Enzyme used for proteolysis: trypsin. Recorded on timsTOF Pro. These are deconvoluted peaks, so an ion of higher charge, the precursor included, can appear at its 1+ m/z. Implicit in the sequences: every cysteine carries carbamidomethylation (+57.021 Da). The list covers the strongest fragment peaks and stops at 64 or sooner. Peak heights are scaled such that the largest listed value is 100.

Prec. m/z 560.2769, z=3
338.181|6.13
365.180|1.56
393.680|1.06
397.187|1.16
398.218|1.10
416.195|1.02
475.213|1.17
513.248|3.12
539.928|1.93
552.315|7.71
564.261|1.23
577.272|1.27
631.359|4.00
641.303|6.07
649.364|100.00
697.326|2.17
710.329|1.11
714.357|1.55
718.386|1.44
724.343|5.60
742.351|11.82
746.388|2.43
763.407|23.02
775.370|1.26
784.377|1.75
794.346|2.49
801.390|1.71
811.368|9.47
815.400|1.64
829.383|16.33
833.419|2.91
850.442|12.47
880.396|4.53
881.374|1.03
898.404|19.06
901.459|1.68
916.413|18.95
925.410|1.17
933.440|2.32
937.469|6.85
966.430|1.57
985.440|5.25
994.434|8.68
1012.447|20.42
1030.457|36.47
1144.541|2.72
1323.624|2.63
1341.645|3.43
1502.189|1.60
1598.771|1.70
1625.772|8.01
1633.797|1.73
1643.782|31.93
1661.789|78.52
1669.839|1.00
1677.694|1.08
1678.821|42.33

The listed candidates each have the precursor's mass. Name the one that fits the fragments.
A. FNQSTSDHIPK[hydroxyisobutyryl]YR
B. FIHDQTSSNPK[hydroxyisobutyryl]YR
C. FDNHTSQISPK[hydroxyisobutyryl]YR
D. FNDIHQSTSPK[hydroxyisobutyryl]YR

(B)
How many b and y ions does each candidate match? 6 for A, 15 for B, 6 for C and 6 for D.

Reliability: strong
Ion assignments: 338.18 (y2); 398.22 (b3); 513.25 (b4); 552.32 (y3); 564.26 (b10(2+)); 631.36 (y4-H2O); 641.30 (b5); 649.36 (y4); 714.36 (a6); 724.34 (b6-H2O); 742.35 (b6); 746.39 (y5-NH3); 763.41 (y5); 801.39 (a7); 811.37 (b7-H2O); 829.38 (b7); 833.42 (y6-NH3); 850.44 (y6); 898.40 (b8-H2O); 916.41 (b8); 937.47 (y7); 1012.45 (b9-H2O); 1030.46 (b9); 1323.62 (b11-H2O); 1341.65 (b11); 1678.82 (precursor)